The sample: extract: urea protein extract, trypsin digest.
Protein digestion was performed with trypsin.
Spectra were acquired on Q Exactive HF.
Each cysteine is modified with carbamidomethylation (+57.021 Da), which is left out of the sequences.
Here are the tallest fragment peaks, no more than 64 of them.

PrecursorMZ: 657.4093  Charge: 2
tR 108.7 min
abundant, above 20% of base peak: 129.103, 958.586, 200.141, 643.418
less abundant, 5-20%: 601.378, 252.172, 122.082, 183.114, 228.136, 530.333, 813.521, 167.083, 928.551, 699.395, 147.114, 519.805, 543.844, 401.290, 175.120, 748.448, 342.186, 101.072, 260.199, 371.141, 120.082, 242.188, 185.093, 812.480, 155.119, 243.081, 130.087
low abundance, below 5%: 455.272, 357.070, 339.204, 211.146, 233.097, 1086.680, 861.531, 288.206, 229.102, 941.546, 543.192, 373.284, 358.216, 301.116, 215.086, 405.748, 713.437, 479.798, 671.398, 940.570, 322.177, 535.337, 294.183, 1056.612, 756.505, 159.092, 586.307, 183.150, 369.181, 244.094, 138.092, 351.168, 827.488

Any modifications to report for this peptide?
No, none.

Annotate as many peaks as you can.
147.114: y(1), 260.199: y(2), 373.284: y(3), 601.378: y(5), 748.448: y(6), 861.531: y(7), 958.586: y(8), 479.798: y(8)++, 1086.680: y(9), 543.844: y(9)++, 228.136: b(2), 713.437: b(6), 405.748: b(7)++, 129.103: y(1)-H2O, 130.087: y(1)-NH3, 242.188: y(2)-H2O, 535.337: y(9)-NH3++, 339.204: b(3)-NH3, 200.141: a(2), 342.186: int(PML), 358.216: int(PLF), 455.272: int(PLFP), 586.307: int(PLFPM), 699.395: int(PLFPML), 120.082: immonium F

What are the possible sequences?
NLKPLFPMLLK
Confidence in the match: 0.99

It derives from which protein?
Putative vitellogenin-2 (A0A4D5RGL4, Ixodes scapularis), residues 1258 to 1268; it is shared, with other genes numbering 2.

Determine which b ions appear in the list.
b2, b6 and b7.

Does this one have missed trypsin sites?
No missed cleavages.